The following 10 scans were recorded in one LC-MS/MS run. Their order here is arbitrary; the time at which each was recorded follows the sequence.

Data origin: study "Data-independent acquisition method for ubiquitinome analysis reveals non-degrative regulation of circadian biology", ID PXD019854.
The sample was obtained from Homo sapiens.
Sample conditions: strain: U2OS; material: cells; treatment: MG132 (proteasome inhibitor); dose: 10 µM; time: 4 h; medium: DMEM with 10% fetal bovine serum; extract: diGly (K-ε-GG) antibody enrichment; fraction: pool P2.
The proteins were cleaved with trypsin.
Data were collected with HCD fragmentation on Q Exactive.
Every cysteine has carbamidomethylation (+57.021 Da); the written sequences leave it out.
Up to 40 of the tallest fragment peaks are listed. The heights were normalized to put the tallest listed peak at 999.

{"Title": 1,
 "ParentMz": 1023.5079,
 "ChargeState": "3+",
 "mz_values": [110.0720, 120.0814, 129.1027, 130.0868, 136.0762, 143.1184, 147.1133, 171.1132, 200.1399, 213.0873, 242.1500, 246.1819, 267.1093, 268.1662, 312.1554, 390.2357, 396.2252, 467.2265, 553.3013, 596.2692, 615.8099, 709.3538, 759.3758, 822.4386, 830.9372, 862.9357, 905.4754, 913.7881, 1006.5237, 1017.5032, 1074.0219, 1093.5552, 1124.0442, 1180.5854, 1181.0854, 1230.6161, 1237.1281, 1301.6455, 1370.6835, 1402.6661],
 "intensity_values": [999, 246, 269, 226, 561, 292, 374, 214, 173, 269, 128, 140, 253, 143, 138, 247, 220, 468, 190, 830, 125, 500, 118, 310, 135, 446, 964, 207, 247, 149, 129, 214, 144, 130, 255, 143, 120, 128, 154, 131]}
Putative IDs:
1) [Acetyl]-STVHEILCK[GG]LSLEGDHSTPPSAYGSVK	99%
Annotation:
immonium H: 110.0720
y1-H2O: 129.1027
y1-NH3: 130.0868
immonium Y: 136.0762
y1: 147.1133
b2-H2O: 213.0873
y2: 246.1819
internal HE: 267.1093
b3-H2O: 312.1554
y4: 390.2357
b4: 467.2265
y5: 553.3013
b5: 596.2692
y12 2+: 615.8099
b6: 709.3538
b7: 822.4386
y9: 905.4754
y24 3+: 913.7881
y10: 1006.5237
precursor-H2O 3+: 1017.5032
y11: 1093.5552
y20 2+: 1124.0442
y21 2+: 1180.5854
y21 2+ M+1: 1181.0854
y12: 1230.6161
y22 2+: 1237.1281
y23 2+: 1301.6455
y14: 1402.6661
Recorded at 83.5 min

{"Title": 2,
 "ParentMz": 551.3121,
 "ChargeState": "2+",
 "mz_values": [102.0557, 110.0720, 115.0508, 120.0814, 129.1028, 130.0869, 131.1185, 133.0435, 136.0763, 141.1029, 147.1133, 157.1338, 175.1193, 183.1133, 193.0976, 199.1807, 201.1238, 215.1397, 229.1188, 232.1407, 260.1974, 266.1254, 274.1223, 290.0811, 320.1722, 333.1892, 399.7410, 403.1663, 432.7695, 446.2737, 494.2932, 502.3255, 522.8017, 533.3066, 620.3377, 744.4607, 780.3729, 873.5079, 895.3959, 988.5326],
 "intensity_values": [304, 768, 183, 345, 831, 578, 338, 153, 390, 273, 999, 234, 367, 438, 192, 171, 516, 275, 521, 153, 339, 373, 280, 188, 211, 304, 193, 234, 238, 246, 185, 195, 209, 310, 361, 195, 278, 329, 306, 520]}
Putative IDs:
1) LDEK[GG]ELLK	99%
Annotation:
immonium E: 102.0557
y1-H2O: 129.1028
y1-NH3: 130.0869
y1: 147.1133
a2: 201.1238
b2: 229.1188
y2: 260.1974
y4: 502.3255
y5: 744.4607
y6: 873.5079
y7: 988.5326
Recorded at 40.3 min

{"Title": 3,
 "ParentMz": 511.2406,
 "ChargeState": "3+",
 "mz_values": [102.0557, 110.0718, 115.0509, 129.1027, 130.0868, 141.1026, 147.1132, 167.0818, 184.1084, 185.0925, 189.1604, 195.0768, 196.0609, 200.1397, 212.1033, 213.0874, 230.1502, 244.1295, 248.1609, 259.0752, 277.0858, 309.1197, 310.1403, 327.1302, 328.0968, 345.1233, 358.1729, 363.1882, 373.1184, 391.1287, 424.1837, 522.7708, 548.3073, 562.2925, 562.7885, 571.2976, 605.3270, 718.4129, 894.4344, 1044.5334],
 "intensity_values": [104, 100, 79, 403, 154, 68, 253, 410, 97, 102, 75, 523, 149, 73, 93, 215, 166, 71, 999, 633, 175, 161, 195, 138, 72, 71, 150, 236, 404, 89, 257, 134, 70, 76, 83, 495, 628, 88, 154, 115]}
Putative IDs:
1) EM[Oxidation]NPPDNIK[GG]DTK	99%
Annotation:
a1: 102.0557
y1-H2O: 129.1027
y1-NH3: 130.0868
y1: 147.1132
internal NP-CO: 184.1084
internal NP: 212.1033
b2-CH4SO: 213.0874
y2-H2O: 230.1502
y2: 248.1609
b2-H2O: 259.0752
b2: 277.0858
internal PPD: 310.1403
b3-CH4SO: 327.1302
internal K[GG]D: 358.1729
y3: 363.1882
b3-H2O: 373.1184
b3: 391.1287
b4-CH4SO: 424.1837
y8 2+: 522.7708
y9-H2O 2+: 562.2925
y9-NH3 2+: 562.7885
y9 2+: 571.2976
y4: 605.3270
y5: 718.4129
y8: 1044.5334
Recorded at 21.0 min

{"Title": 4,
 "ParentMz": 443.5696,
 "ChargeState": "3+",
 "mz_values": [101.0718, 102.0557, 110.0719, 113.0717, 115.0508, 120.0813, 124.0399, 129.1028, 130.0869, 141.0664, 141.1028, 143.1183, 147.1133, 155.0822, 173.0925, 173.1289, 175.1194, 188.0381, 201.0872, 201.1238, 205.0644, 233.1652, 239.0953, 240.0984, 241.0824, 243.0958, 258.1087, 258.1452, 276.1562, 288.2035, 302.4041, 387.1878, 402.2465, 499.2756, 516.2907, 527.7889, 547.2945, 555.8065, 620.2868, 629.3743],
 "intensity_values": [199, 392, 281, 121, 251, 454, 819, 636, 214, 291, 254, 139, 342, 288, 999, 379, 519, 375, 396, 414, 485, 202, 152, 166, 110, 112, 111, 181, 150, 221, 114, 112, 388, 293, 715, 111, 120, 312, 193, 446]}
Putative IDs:
1) AEQEK[GG]LNNLR	99%
Annotation:
immonium Q: 101.0718
immonium E: 102.0557
a2: 173.0925
y1: 175.1194
b2: 201.0872
y2: 288.2035
y3: 402.2465
y4: 516.2907
y8-H2O 2+: 555.8065
y5: 629.3743
Recorded at 23.6 min

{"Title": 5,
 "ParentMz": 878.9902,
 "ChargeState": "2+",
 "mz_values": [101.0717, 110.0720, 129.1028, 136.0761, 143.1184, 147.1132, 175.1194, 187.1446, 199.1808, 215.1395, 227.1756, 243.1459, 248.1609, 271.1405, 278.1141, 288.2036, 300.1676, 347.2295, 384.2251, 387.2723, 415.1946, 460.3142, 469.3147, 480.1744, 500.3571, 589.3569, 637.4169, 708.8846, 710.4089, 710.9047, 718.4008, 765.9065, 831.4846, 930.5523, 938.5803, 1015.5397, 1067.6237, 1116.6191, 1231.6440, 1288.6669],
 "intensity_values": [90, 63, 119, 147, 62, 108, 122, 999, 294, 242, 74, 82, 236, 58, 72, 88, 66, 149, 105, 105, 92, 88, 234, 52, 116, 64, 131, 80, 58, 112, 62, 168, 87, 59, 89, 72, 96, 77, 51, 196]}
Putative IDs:
1) LIK[GG]GDGEVLEEIVTK	99%
Annotation:
y1-H2O: 129.1028
y1: 147.1132
a2: 199.1808
b2: 227.1756
y2: 248.1609
y3: 347.2295
internal K[GG]GD: 415.1946
y4: 460.3142
b3: 469.3147
y5: 589.3569
y6: 718.4008
y13 2+: 765.9065
y7: 831.4846
y8: 930.5523
y10: 1116.6191
y11: 1231.6440
y12: 1288.6669
Recorded at 73.0 min

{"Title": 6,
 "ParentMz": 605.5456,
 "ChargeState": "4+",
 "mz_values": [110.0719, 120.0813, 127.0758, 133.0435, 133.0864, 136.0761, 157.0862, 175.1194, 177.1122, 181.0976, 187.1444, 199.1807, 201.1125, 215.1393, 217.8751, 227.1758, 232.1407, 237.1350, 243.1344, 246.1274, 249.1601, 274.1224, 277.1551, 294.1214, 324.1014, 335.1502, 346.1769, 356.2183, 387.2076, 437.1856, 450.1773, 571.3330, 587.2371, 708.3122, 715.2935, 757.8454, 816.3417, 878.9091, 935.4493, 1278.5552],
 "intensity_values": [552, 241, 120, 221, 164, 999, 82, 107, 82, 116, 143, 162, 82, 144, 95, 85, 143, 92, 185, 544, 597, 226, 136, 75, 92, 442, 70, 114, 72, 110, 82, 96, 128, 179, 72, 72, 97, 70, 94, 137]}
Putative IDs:
1) LYCLIEIVHSDLFTQHDCR	99%
Annotation:
immonium H: 110.0719
immonium F: 120.0813
immonium C(cam): 133.0435
immonium Y: 136.0761
y1: 175.1194
internal LI-CO: 199.1807
internal IE-CO: 215.1393
internal LI: 227.1758
internal VH: 237.1350
internal IE: 243.1344
internal CL-CO: 246.1274
a2: 249.1601
internal CL: 274.1224
b2: 277.1551
y4 2+: 294.1214
internal YC: 324.1014
y2: 335.1502
internal LIE: 356.2183
internal CLI: 387.2076
b3: 437.1856
y3: 450.1773
y4: 587.2371
y11 2+: 708.3122
y5: 715.2935
y12 2+: 757.8454
y6: 816.3417
y14 2+: 878.9091
y15 2+: 935.4493
y10: 1278.5552
Recorded at 88.1 min

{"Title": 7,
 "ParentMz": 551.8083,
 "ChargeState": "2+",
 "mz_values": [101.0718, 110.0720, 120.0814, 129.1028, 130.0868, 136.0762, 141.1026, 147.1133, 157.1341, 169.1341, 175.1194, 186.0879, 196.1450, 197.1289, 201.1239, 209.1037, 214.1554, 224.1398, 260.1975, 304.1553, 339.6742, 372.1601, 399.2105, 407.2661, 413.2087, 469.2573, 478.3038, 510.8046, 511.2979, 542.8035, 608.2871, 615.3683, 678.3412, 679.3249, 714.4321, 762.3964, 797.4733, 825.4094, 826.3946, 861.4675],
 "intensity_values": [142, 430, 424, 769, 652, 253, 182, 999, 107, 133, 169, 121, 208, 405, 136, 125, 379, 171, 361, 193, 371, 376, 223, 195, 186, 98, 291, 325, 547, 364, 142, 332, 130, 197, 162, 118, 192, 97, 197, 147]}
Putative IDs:
1) QLM[Oxidation]VHAFIK	99%
Annotation:
a1: 101.0718
immonium H: 110.0720
immonium F: 120.0814
y1-H2O: 129.1028
y1-NH3: 130.0868
y1: 147.1133
internal HA: 209.1037
a2: 214.1554
b2-H2O: 224.1398
y2: 260.1975
b5-H2O 2+: 304.1553
b6-H2O 2+: 339.6742
b3-NH3: 372.1601
y3: 407.2661
b7-H2O 2+: 413.2087
internal HAFI: 469.2573
y4: 478.3038
precursor-H2O 2+: 542.8035
b5-NH3: 608.2871
y5: 615.3683
b6-H2O: 678.3412
b6-NH3: 679.3249
y6: 714.4321
y7-CH4SO: 797.4733
b7-H2O: 825.4094
b7-NH3: 826.3946
y7: 861.4675
Recorded at 51.9 min

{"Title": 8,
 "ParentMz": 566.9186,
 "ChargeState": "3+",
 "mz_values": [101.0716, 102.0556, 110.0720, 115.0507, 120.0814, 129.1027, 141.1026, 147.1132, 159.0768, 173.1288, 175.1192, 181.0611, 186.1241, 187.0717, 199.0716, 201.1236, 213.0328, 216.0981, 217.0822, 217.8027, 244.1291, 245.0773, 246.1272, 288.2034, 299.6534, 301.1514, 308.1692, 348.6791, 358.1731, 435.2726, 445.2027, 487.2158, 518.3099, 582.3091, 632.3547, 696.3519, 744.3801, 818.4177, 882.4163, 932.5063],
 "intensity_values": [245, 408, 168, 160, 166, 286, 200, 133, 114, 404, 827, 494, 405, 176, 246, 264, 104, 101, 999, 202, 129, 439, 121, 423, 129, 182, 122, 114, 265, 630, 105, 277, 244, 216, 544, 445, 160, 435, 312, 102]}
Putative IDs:
1) DEK[GG]DSQGENM[Oxidation]FLR	99%
Annotation:
immonium Q: 101.0716
immonium E: 102.0556
immonium F: 120.0814
internal GE-CO: 159.0768
y1: 175.1192
internal GE: 187.0717
internal SQ: 216.0981
a2: 217.0822
b2: 245.0773
y2: 288.2034
y5 2+: 348.6791
internal K[GG]D: 358.1731
y3: 435.2726
internal K[GG]DS: 445.2027
b3: 487.2158
y4-CH4SO: 518.3099
y4: 582.3091
y5-CH4SO: 632.3547
y5: 696.3519
y7-CH4SO: 818.4177
y7: 882.4163
Recorded at 36.0 min

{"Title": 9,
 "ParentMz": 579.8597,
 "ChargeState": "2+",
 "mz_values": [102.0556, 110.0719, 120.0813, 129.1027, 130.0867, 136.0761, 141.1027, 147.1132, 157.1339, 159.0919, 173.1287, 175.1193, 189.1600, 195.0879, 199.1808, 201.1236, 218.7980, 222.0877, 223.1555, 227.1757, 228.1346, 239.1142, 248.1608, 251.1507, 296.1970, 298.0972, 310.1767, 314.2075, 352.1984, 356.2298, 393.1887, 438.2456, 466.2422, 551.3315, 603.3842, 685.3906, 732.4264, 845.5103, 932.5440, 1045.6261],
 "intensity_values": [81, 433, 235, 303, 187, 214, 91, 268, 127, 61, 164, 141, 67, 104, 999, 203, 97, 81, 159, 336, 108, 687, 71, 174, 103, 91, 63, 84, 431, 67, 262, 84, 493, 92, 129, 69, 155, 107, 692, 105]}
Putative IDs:
1) ILSLEK[GG]LTK	99%
Annotation:
immonium E: 102.0556
y1-H2O: 129.1027
y1-NH3: 130.0867
y1: 147.1132
a2: 199.1808
b2: 227.1757
y2: 248.1608
b3-H2O: 296.1970
b3: 314.2075
y4: 603.3842
y5: 732.4264
y6: 845.5103
y7: 932.5440
y8: 1045.6261
Recorded at 60.0 min

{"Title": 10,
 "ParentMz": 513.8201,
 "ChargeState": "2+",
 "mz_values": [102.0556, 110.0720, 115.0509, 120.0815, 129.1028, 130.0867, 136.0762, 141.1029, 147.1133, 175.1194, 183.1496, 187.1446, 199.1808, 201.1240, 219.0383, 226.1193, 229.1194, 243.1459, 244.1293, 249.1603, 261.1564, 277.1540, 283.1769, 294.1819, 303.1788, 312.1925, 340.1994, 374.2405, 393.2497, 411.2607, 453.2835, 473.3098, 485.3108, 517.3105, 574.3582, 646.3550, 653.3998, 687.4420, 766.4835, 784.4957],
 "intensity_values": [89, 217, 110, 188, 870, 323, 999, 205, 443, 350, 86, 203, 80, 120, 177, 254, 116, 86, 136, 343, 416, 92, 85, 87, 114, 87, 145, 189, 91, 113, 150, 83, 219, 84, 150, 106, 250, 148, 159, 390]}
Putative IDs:
1) K[GG]PLTVLNK	99%
Annotation:
y1-H2O: 129.1028
y1-NH3: 130.0867
y1: 147.1133
y2-H2O: 243.1459
y2-NH3: 244.1293
y2: 261.1564
internal PLT-H2O: 294.1819
internal PLT: 312.1925
b2: 340.1994
y3: 374.2405
internal PLTV: 411.2607
b3: 453.2835
y4: 473.3098
y5: 574.3582
b5: 653.3998
y6: 687.4420
b6: 766.4835
y7: 784.4957
Recorded at 29.1 min